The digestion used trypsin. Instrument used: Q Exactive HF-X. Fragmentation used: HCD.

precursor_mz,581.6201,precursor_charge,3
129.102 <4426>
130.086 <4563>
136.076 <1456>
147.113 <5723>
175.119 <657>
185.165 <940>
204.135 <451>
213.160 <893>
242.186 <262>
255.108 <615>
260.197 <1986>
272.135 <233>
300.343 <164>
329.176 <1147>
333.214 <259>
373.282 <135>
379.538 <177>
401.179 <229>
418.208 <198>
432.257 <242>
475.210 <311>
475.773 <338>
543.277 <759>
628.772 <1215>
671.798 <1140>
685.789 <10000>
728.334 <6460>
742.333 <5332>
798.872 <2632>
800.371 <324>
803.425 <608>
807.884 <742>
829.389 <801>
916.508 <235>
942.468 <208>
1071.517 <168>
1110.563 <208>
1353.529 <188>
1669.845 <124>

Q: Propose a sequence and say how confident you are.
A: DRENYDRGYSNLLK
Confidence in the match: confident
Close rivals: nothing close

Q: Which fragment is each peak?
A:
b11 2+ 685.789
y1 147.113
b12 2+ 742.333
y1-NH3 130.086
y1-H2O 129.102
b13 2+ 798.872
y2 260.197
Imm-Y 136.076
b10 2+ 628.772
y13 3+ 543.277
b2-NH3 255.108
y8 2+ 475.773
b7 2+ 475.210
y2-H2O 242.186
b2 272.135
b3 401.179
y3 373.282